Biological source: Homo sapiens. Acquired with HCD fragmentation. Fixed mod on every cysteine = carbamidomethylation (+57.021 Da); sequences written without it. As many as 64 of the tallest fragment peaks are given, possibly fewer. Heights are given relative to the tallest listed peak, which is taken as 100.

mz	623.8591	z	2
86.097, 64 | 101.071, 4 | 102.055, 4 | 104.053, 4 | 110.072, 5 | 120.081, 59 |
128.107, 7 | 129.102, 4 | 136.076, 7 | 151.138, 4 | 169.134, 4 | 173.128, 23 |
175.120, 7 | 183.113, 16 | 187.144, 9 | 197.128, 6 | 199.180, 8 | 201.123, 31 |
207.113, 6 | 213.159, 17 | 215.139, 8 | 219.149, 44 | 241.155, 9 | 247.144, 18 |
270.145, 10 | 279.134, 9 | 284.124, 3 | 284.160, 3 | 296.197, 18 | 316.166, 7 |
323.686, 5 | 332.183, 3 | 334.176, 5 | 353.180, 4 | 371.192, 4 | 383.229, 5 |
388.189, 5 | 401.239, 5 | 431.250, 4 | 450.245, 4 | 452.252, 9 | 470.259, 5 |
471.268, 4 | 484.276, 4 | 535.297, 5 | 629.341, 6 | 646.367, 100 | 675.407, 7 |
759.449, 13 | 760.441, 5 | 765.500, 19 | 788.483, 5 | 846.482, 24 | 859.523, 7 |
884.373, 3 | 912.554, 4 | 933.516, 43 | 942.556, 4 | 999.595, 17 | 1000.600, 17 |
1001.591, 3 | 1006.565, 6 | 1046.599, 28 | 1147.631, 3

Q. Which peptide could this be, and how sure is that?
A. VTLSSIPVFQR
Certainty: 99%

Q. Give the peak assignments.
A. y1 at 175.120, y3 at 450.245, y5 at 646.367, y5^2 at 323.686, y6 at 759.449, y7 at 846.482, y8 at 933.516, y9 at 1046.599, b2 at 201.123, b4 at 401.239, y5-NH3 at 629.341, b2-H2O at 183.113, b3-H2O at 296.197, b4-H2O at 383.229, b5-H2O at 470.259, a2 at 173.128, internal PV-CO at 169.134, internal TL-CO at 187.144, internal PV at 197.128, internal TL at 215.139, internal VF-CO at 219.149, internal VF at 247.144, Imm-L/I at 86.097, Imm-Q at 101.071, Imm-F at 120.081

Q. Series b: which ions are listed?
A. b2 and b4.

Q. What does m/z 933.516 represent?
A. The peak at m/z 933.516 comes from y8, that is, the last 8 residues (SSIPVFQR), charge 1+.